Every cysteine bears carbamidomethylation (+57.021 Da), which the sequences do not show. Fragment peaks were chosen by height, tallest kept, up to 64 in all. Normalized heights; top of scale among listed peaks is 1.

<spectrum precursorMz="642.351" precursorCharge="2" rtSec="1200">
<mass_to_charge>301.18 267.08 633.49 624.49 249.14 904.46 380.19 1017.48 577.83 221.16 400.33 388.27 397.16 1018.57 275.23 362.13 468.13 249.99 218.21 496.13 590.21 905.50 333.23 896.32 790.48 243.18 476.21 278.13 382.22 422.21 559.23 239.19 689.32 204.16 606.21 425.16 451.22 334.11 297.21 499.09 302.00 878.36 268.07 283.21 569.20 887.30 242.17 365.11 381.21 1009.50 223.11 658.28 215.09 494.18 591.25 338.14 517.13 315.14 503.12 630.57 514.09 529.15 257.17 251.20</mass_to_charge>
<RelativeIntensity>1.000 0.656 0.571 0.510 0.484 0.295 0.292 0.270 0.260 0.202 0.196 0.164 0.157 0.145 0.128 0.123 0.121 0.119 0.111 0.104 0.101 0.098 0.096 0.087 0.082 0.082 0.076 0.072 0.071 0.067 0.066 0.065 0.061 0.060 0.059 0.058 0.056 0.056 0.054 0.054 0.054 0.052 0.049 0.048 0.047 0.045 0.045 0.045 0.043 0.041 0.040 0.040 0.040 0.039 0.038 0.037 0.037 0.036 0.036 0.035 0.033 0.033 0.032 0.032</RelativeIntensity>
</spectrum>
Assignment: EHINTVSDLKK - 0.99
Formula: C55H94N16O19
Calculated monoisotopic mass: 1282.6881 Da
Intensity explained: 51%
Bond coverage: 8 of 10
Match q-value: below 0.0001
Source protein: Glycine betaine/carnitine/choline-binding protein OpuCC (opuCC, O32243)
Location: 149-159
Order taken from the database: S7-D8
What each peak is: 275.23 y2, 388.27 y3, 590.21 y5, 689.32 y6, 790.48 y7, 904.46 y8, 1017.48 y9, 577.83 y10 2+, 267.08 b2, 380.19 b3, 494.18 b4, 896.32 b8, 1009.50 b9, 257.17 y2-H2O, 249.14 b2-H2O, 362.13 b3-H2O, 476.21 b4-H2O, 878.36 b8-H2O, 239.19 a2, 633.49 precursor-H2O 2+, 381.21 b3 M+1, 591.25 y5 M+1, 905.50 y8 M+1, 1018.57 y9 M+1

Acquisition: The sample is from Bacillus subtilis subsp. subtilis NCIB 3610 = ATCC 6051 = DSM 10. The sample: strain: NCIB 3610; material: pellicle biofilm cells; time: 28 h. The peptides result from digestion with trypsin. Spectra were acquired by HCD fragmentation. Fragments were measured at unit resolution, so match them within 0.5 m/z.